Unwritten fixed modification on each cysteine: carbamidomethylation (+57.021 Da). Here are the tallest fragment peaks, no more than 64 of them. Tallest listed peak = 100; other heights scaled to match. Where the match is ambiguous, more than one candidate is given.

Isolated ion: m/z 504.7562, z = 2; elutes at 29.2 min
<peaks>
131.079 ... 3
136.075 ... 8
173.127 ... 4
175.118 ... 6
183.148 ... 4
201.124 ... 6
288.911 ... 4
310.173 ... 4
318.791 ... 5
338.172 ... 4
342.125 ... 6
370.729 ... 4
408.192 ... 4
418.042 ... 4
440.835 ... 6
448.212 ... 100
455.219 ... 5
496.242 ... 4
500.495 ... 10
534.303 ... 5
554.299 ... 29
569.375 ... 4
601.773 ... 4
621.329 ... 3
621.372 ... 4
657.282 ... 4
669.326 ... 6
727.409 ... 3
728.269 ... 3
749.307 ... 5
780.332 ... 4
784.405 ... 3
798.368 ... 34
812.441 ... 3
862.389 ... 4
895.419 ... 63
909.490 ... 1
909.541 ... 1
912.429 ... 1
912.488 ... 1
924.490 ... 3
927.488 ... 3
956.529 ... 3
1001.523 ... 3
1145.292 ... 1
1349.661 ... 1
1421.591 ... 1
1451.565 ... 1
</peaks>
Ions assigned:
y2: 310.173
y4: 554.299
y5: 669.326
y6: 798.368
y7: 895.419
y7 2+: 448.212
b4: 455.219
b7: 862.389
a2: 183.148
parent-NH3 2+: 496.242
int. PFY: 408.192
Imm-Y: 136.075
ID: IPEDPFYK
Assignment confidence: 99%
Chemical formula: C49H69N9O14 | Monoisotopic mass: 1007.4964 Da | Share of listed intensity explained: 68% | Bond coverage: 6 of 7 | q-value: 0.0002 | Taxon: Actinidia chinensis | Order not fixed by the main ion series: P5-F6

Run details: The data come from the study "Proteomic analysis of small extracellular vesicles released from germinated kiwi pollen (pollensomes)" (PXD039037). This one is from Actinidia chinensis. The digestion used trypsin. MS/MS acquired on TripleTOF 6600.